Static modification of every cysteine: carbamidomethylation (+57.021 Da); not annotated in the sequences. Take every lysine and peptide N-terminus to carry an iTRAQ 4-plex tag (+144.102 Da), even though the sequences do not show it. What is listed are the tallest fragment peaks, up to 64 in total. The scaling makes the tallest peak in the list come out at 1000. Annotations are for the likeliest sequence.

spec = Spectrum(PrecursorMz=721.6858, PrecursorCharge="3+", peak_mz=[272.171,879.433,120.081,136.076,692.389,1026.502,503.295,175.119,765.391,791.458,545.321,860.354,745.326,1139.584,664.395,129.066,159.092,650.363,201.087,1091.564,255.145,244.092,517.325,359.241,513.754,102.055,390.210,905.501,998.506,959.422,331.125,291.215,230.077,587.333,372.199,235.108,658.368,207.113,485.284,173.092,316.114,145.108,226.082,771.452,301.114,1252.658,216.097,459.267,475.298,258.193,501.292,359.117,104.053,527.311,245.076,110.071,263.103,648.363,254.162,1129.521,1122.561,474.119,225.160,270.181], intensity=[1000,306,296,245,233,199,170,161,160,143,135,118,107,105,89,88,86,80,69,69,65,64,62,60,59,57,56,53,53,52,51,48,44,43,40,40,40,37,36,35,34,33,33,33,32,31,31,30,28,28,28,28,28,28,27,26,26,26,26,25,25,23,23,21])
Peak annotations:
Imm-E	102.055
Imm-F	120.081
cleaved tag	145.108
Imm-W	159.092
y1	175.119
int. NE-CO	216.097
int. NE-H2O	226.082
int. NE	244.092
y2-H2O	254.162
y2-NH3	255.145
b1	258.193
int. GLV	270.181
y2	272.171
int. NEG	301.114
b2	359.241
a3	517.325
b3-H2O	527.311
b3	545.321
a4	664.395
b4	692.389
y6	745.326
b5	791.458
y7	860.354
b6	905.501
y8	959.422
b8	1091.564
y10	1129.521
Top hit: LTWFVNEGLVDGWDDPR [probable]
Mods: only the fixed ones; Precursor mass error: -9.2 ppm; Intensity explained: 56%; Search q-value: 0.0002; From protein: Bifunctional glutamate/proline--tRNA ligase (Eprs1, Q8CGC7); Residues: 438-454; Protein's organism: Mus musculus

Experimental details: Organism: Mus musculus. Sample conditions: material: sperm; itraq mix: Cmtm4 knockout and wild type. Proteins were subjected to digestion with trypsin. Instrument: Q Exactive.